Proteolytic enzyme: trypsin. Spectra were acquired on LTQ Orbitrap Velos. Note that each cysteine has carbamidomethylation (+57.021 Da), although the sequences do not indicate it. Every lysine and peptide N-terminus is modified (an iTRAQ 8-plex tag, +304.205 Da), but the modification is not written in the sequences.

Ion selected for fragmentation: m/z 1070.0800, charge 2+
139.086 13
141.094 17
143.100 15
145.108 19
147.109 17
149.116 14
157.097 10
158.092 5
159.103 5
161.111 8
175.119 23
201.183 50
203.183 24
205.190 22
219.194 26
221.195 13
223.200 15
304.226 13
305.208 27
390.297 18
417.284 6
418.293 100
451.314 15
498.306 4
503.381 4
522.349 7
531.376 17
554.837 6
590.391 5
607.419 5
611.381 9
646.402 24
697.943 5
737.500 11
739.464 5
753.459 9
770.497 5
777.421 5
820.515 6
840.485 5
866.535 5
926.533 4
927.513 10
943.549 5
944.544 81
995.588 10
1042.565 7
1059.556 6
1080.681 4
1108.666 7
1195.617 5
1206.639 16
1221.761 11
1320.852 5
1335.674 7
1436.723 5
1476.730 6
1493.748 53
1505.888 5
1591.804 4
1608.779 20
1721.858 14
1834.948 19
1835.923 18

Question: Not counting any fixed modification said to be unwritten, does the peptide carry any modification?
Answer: No.

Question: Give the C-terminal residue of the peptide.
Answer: It is arginine (R).

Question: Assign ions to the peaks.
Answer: y1 +R = 175.119, y2 +K = 607.419, y3 +Y = 770.497, y5 +SS = 944.544, y6 +D = 1059.556, y7 +F = 1206.639, y8 +E = 1335.674, y9 +T = 1436.723, y10 +G = 1493.748, y11 +D = 1608.779, y12 +I = 1721.858, b1 +L = 418.293, b2 +I = 531.376, b3 +D = 646.402, b8 = 1195.617, y1-17 = 158.092, y2-17 = 590.391, y3-17 = 753.459, y4-17 = 840.485, y5-18 = 926.533, y5-17 = 927.513, y6-17 = 1042.565, y10-17 = 1476.730, a1 = 390.297, a2 = 503.381

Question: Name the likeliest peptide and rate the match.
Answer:
1. LIDGTEFDSSYKR, probability 99%